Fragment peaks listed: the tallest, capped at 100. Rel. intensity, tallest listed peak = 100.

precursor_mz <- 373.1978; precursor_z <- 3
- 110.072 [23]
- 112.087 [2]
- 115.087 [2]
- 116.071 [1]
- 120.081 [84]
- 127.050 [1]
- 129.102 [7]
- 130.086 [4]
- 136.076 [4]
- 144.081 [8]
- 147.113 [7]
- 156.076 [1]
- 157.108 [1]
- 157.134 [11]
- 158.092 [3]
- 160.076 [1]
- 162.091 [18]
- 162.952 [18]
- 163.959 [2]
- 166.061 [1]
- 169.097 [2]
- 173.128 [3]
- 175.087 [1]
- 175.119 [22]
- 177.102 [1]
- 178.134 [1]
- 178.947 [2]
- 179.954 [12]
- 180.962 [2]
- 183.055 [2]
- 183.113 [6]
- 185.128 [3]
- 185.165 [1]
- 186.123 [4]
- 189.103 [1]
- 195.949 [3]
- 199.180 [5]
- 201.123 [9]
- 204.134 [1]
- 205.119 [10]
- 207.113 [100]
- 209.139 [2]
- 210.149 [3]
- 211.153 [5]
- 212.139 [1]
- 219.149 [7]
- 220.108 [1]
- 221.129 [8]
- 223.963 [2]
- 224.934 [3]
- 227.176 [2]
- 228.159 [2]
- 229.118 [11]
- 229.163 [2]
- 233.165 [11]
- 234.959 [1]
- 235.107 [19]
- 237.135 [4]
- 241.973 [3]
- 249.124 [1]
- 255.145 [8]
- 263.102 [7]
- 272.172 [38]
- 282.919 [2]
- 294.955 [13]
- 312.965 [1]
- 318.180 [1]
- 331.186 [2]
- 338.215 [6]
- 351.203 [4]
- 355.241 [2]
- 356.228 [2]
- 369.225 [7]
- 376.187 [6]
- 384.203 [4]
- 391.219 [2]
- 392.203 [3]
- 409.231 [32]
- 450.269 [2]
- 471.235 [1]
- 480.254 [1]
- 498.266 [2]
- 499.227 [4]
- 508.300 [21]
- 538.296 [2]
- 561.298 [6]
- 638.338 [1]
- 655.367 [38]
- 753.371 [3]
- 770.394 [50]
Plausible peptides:
1. SFIDFVHPR: 99%
Calculated monoisotopic mass: 1116.5716 Da; Error: -0.1 ppm; Cleavages seen: 7 of 8; Neutral mass: 1116.572 Da; Residues the ladder does not order: S1-F2
Fragment assignments:
* 207.113 = a2
* 120.081 = imm F
* 770.394 = y6
* 655.367 = y5
* 272.172 = y2
* 409.231 = y3
* 110.072 = imm H
* 175.119 = y1
* 508.300 = y4
* 235.107 = b2
* 229.118 = ID internal
* 205.119 = y3++
* 201.123 = ID-CO internal
* 255.145 = y2-NH3
* 263.102 = DF internal
* 376.187 = FID internal
* 237.135 = VH internal
* 384.203 = FVH internal
* 499.227 = DFVH internal
* 392.203 = y3-NH3
* 753.371 = y6-NH3
* 158.092 = y1-NH3
* 391.219 = y3-H2O
* 112.087 = imm R-NH3
* 209.139 = VH-CO internal
* 638.338 = y5-NH3
* 157.108 = y1-H2O

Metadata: Species in the dataset: Spodoptera frugiperda and Trichoplusia ni. The sample: strain: Sf21; material: cells; extract: tryptic peptides, high pH reversed-phase prefractionated; method: MaxQuant Andromeda peak list, HCD FTMS. Proteins were digested with trypsin. Fragments with a clear isotope pattern were recalculated as singly charged ions.